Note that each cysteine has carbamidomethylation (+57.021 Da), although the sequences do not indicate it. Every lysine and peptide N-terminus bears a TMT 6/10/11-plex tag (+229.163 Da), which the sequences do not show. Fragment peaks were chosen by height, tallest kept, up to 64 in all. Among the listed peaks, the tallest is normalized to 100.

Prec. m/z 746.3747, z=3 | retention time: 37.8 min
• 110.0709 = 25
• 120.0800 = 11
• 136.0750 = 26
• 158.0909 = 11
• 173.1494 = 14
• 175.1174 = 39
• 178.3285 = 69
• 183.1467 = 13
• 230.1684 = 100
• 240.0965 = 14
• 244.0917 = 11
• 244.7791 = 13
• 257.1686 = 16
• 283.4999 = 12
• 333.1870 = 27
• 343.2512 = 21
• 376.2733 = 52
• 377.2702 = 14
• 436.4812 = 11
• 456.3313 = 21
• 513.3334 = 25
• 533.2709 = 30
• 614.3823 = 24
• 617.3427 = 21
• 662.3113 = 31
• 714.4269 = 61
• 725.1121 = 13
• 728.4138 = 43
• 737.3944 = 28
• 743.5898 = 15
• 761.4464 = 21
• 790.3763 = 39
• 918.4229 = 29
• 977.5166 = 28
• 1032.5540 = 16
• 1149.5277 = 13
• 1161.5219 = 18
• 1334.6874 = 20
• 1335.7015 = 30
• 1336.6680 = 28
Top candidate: SSEEQQQDVSEFTHK 99%
Mass error: +0.4 ppm
Matched intensity: 43%
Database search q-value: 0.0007
Source protein: Ubiquitin carboxyl-terminal hydrolase 28 (USP28, Q96RU2)
Location: 248-262
Peak identities:
imm H: 110.0709
imm F: 120.0800
cleaved tag: 230.1684
y2(2+): 257.1686
y1: 376.2733
y2: 513.3334
b3: 533.2709
y3: 614.3823
b4: 662.3113
y4: 761.4464
b5: 790.3763
b6: 918.4229
y6: 977.5166
b8: 1161.5219

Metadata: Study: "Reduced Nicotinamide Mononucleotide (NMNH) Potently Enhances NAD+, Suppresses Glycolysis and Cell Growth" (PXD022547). Sample origin: Homo sapiens. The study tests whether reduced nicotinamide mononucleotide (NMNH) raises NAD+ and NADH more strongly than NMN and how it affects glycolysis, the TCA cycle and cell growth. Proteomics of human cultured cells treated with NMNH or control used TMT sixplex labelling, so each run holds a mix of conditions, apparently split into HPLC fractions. Proteins extracted in 8 M urea, reduced, alkylated, trypsin digested 14 h, TMT sixplex labelled, pooled, desalted, HPLC fractionated; nano-LC-MS/MS on Orbitrap Fusion Lumos in data-dependent acquisition. Experimental condition: material: cultured cells. Digestion protease: trypsin. The measurements used Orbitrap Fusion Lumos as the mass spectrometer and HCD for fragmentation.